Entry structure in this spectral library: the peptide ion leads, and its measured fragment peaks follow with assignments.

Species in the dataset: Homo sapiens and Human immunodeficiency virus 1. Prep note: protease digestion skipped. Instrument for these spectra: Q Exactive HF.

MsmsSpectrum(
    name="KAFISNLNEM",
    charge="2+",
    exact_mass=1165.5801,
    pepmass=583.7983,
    mzs=[86.097,84.081,120.081,889.476,166.086,129.102,445.243,261.090,136.076,150.059,774.450,460.292,102.055,661.366,104.053,244.093,1017.537,905.455,110.071,487.787,173.103,201.124,84.044,319.111,366.264,279.170,888.493,357.213,1002.562,644.340,226.082,233.165,871.467,270.145,703.413,213.087,223.108,200.139,182.081,205.118,432.297,133.032,315.166,347.208,202.082,235.144,229.118,600.372,252.134,197.129,228.134,501.784,344.182,104.071,279.101,957.540,329.116,436.729,216.098,558.252,903.494,1000.509,547.324,226.155],
    intensities=[100,46,37,37,36,34,34,33,33,30,27,26,20,19,18,16,14,13,13,13,13,12,12,12,11,11,11,10,10,10,10,9,9,9,9,9,9,8,8,8,8,8,7,7,7,7,7,6,6,6,6,6,6,6,6,5,5,5,5,5,5,5,5,5],
    ann=["imm. L/I","imm. K-NH3","imm. F","","","","","y2-H2O","","y1","b7","b4","imm. E","b6","imm. M","","b9","","","","","","imm. E-H2O","","","","b8","","","b6-NH3","","","b8-NH3","","","","","b2","","","a4","","internal ISN","b3","","","","","","","","","","","y2","","","","","","","b9-NH3","b5",""]
)
Estimated probability: 99%

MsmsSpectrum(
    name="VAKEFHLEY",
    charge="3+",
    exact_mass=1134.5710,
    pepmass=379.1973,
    mzs=[136.076,86.097,129.102,712.378,182.081,165.055,120.081,855.436,613.310,684.383,784.399,797.466,726.394,143.118,171.113,459.236,84.081,385.270,414.177,542.273,401.239,655.357,758.415,656.304,293.113,229.119,102.055,110.071,1018.499,119.049,527.262,200.140,827.441,132.102,202.127,819.367,544.284,247.108,629.373,741.388,972.494,825.462,698.398,625.386,156.077,954.505,639.357,84.044,91.054,926.510,585.315,207.113,251.151,657.367,285.135,243.134,215.139,611.352,525.315,315.155,523.181,947.462,1036.510,597.391],
    intensities=[100,58,45,43,36,30,30,20,20,18,18,17,15,14,13,13,13,11,11,11,10,10,10,10,10,9,9,9,9,9,9,8,8,8,8,7,7,7,7,7,7,7,6,6,6,6,6,6,6,6,5,5,5,5,5,5,4,4,4,4,4,4,4,4],
    ann=["imm. Y","imm. L/I","","b6","y1","","imm. F","","","a6","","a7","","a2","b2","","imm. K-NH3","","internal EFH","internal KEFH","","","","","y2-H2O","","imm. E","imm. H","y8-H2O","","internal EFHL","internal AK","","","","y6-H2O","","","","","","b7","","","","b8","","imm. E-H2O","","a8","","","internal HL","","internal FH","internal LE","internal LE-CO","","","","","y7-H2O","y8",""]
)
Estimated probability: 99%